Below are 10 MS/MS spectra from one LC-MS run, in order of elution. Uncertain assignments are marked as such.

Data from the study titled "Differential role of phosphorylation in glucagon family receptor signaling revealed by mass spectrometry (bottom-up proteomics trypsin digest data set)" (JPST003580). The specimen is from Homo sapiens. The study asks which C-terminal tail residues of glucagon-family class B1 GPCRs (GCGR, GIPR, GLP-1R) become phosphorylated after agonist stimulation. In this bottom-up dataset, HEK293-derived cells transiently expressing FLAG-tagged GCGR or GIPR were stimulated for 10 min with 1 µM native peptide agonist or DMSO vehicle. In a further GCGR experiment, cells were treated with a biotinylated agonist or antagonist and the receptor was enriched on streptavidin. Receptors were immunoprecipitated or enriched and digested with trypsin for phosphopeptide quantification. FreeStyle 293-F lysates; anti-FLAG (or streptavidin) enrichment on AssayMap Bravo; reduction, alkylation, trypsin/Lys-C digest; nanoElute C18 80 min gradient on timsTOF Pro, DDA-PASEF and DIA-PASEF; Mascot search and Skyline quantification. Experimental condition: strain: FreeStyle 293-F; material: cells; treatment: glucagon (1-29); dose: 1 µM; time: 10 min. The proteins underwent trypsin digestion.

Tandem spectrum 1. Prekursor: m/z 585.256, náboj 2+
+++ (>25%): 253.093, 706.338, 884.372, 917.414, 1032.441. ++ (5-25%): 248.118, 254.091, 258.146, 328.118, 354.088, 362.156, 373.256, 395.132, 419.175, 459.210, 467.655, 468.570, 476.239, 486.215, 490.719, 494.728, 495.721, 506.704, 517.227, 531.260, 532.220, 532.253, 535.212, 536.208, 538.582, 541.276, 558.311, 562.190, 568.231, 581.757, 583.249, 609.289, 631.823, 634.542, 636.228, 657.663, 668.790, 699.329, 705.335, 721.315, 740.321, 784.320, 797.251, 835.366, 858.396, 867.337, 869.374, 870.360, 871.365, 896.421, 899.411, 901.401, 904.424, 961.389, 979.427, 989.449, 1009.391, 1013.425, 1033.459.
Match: HDPDC[Carbamidomethyl]GDVVR (0.60)
Annotation: b2 253.093; y3 373.256; y8++ 459.210; y6 705.335; b7 797.251; y8-H2O 899.411; y8 917.414; y9 1032.441

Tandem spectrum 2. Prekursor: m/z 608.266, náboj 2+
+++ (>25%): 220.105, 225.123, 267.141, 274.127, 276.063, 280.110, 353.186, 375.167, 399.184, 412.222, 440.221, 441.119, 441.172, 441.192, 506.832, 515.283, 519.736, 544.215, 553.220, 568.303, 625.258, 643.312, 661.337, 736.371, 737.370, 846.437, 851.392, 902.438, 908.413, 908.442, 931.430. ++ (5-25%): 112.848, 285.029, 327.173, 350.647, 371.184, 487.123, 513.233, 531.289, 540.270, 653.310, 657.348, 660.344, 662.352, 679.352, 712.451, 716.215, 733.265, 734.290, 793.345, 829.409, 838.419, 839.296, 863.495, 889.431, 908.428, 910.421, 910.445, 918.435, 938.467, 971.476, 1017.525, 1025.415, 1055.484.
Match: C[Carbamidomethyl]FGDGNQYVR (0.90)
Bonds covered: 5 of 9; Protein's organism: Homo sapiens
Annotation: a2 280.110; y9-NH3++ 519.736; y5 679.352; y6 736.371; y7 851.392; y8 908.428; y9 1055.484

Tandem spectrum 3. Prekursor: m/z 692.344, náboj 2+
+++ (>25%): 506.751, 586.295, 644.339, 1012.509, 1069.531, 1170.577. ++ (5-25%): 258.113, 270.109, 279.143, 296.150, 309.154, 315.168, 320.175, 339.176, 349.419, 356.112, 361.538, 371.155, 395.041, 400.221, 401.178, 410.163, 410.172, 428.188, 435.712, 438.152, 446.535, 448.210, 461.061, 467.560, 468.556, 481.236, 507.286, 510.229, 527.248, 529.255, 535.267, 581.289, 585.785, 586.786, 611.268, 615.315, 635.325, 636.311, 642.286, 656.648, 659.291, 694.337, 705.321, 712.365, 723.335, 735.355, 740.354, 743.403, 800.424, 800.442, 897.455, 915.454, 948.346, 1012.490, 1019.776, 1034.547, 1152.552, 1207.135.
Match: NVTGPDGVPVEGSR (0.99)
Bonds covered: 9 of 13; Protein's organism: Homo sapiens
Annotation: internal GPD 270.109; b3 315.168; internal TGPD 371.155; y4 448.210; y10++ 506.751; y11++ 535.267; y12++ 585.785; y13++ 635.325; y6 644.339; a8 712.365; b8-NH3 723.335; b8 740.354; y7 743.403; y8 800.424; y9-H2O 897.455; y9 915.454; y10 1012.509; y11 1069.531; y12-H2O 1152.552; y12 1170.577

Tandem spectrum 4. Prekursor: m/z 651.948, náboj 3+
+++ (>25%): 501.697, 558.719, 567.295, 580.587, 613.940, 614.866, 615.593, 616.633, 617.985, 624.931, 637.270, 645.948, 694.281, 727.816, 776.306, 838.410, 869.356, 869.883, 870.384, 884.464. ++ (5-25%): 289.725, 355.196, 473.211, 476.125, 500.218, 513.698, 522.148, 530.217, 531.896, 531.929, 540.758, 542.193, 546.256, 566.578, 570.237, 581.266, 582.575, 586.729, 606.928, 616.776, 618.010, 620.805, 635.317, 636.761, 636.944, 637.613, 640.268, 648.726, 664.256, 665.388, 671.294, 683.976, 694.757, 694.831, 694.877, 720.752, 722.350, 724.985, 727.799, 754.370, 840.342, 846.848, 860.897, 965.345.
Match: [Carbamidomethyl]-GTFHDDRDDGVDYWAK (0.25) / GTFH[Carbamidomethyl]DDRDDGVDYWAK (0.05)
The site of the modification is ambiguous.
Annotation for the leading candidate: b4 500.218; b9++ 558.719; y4 567.295; y15+++ 613.940; b11++ 636.761; prec-H2O+++ 645.948; b12++ 694.281; y12++ 727.816; y7 838.410; b7-NH3 869.356; y14++ 869.883

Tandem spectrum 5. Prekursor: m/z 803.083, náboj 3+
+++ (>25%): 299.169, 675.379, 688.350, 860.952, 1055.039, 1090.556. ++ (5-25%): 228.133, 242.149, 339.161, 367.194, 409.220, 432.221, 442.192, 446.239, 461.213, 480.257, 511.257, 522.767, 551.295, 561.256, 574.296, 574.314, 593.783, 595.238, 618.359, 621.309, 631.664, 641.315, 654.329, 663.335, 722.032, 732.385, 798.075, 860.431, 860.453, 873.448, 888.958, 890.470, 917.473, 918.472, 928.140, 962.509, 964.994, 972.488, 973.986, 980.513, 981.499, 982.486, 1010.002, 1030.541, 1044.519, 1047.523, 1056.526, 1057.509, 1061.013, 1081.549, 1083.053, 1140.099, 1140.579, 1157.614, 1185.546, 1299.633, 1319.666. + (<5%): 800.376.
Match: [Carbamidomethyl]-AVAFQNPQTHVIENLHAAAYR (0.85)
Bonds covered: 12 of 20; Protein's organism: Homo sapiens
Annotation: b2 228.133; b3 299.169; y3 409.220; b4 446.239; internal AFQN 461.213; y4 480.257; y9++ 522.767; y5 551.295; b5 574.296; b6 688.350; b15++ 860.453; b15++ isotope 860.952; y16++ 917.473; y17-H2O++ 972.488; y17++ 981.499; y9 1044.519; y18++ 1055.039; y19-H2O++ 1081.549; y19++ 1090.556; y20++ 1140.099; y10-NH3 1140.579; y10 1157.614

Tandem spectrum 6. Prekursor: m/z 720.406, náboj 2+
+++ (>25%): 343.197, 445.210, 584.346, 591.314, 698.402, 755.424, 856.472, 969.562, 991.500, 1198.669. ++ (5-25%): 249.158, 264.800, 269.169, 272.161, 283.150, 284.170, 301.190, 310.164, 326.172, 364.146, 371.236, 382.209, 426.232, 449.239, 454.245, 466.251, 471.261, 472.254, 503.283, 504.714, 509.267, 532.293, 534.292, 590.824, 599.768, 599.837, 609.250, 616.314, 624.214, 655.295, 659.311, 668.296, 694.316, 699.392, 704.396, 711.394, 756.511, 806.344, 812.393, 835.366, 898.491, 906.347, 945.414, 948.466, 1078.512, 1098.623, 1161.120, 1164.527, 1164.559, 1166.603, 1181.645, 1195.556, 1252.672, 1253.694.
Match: [Carbamidomethyl]-LATQLTGPVMPVR (0.75)
Annotation: internal LTG 272.161; b3 343.197; y3 371.236; b4 471.261; b5 584.346; y11-H2O++ 590.824; y11-NH3++ 591.314; y11++ 599.837; y6 698.402; prec-H2O++ 711.394; y7 755.424; y8 856.472; y9 969.562; b11 1166.603; y11-NH3 1181.645; y11 1198.669; y12-NH3 1252.672

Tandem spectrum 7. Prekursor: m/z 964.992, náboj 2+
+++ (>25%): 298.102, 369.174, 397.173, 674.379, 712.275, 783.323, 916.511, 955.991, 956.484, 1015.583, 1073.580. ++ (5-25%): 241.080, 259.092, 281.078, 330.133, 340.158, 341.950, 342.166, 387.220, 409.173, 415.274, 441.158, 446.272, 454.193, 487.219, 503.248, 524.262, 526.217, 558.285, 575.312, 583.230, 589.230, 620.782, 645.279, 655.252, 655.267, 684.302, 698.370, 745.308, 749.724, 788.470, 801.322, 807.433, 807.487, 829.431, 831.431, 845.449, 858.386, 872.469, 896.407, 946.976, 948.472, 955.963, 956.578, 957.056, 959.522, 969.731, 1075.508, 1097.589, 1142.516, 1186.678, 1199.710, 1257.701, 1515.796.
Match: EE[Carbamidomethyl]VGEEAIVELVENGKK (0.30) / E[Carbamidomethyl]EVGEEAIVELVENGKK (0.25) / EEVGEE[Carbamidomethyl]AIVELVENGKK (0.05) / EEVGE[Carbamidomethyl]EAIVELVENGKK (0.05)
The site of the modification is ambiguous.
Annotation for the leading candidate: internal EE-H2O 241.080; internal EE 259.092; b2-H2O 298.102; b3-H2O 397.173; y4 446.272; b4-H2O 454.193; y5-NH3 558.285; y5 575.312; b5-H2O 583.230; y6 674.379; b6-H2O 712.275; b7-H2O 783.323; b7 801.322; y15++ 807.433; b8-H2O 896.407; y8 916.511; prec-H2O++ 955.991; prec-NH3++ 956.484; y9 1015.583; b10 1142.516; y11 1199.710

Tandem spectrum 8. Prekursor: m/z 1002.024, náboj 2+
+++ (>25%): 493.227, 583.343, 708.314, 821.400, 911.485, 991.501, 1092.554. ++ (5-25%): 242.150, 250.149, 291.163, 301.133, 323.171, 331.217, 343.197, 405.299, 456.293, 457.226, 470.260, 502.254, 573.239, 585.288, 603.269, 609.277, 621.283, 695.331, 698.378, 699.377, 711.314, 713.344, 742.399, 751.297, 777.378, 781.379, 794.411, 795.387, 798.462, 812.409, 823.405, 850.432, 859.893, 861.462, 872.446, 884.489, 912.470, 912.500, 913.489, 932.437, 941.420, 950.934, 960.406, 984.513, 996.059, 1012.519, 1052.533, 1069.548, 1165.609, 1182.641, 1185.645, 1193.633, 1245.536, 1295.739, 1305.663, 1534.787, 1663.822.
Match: LQVELDNVTGLLSQSD[Carbamidomethyl]SK (0.50) / LQVELDNVTGLLSQSDSK[Carbamidomethyl] (0.05)
The site of the modification is ambiguous.
Annotation for the leading candidate: b2 242.150; internal VELD 457.226; b4 470.260; y4 493.227; b5 583.343; y5-H2O 603.269; y5 621.283; b6 698.378; y6 708.314; b7-H2O 794.411; b7-NH3 795.387; b7 812.409; y7 821.400; y15-NH3++ 823.405; y16-H2O++ 872.446; b8 911.485; y9 991.501; b9 1012.519; b10-NH3 1052.533; b10 1069.548; y10 1092.554; b11-NH3 1165.609; b11 1182.641; b12 1295.739; y12 1305.663

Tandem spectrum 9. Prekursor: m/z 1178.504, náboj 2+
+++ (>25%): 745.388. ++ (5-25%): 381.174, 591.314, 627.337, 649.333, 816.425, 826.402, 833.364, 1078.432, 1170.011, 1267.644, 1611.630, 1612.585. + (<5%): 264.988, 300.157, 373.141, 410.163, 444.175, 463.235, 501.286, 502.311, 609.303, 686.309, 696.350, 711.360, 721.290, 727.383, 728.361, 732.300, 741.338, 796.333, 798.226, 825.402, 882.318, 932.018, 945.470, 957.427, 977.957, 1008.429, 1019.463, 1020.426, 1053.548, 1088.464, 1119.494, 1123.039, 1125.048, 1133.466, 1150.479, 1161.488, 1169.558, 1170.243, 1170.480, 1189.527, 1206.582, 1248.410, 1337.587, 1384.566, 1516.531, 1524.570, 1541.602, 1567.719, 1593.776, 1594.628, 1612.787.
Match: NPTDEYLDAMM[Oxidation]NEAPGPINFT (0.85) / NPTDEYLDAM[Oxidation]MNEAPGPINFT (0.05)
The site of the modification is ambiguous.
Bonds covered: 8 of 20; Protein's organism: Homo sapiens
Annotation for the leading candidate: internal LDA 300.157; y3 381.174; b4-H2O 410.163; y5 591.314; y7-H2O 727.383; y7-NH3 728.361; y7 745.388; y8 816.425; b7 833.364; y9 945.470; b10 1150.479; y11-NH3 1189.527; y12 1337.587; b14 1611.630

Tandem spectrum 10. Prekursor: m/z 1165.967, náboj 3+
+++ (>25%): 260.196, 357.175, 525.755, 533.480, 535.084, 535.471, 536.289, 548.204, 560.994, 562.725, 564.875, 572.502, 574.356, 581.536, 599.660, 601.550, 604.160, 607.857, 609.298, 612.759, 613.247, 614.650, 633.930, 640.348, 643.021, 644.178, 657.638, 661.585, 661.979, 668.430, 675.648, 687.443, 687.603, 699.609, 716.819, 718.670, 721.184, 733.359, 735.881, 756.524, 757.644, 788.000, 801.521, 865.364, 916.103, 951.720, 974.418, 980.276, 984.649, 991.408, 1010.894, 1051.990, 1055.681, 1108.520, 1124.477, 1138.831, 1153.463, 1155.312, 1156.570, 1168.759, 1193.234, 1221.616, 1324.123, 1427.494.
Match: MYSSFQVM[Oxidation]YTVGYSLSLGALLLALAILGGLSKL (0.55)
Annotation: y2 260.196; y6 574.356; y7 687.443; y10 984.649; y11 1055.681; b9 1153.463; y12 1168.759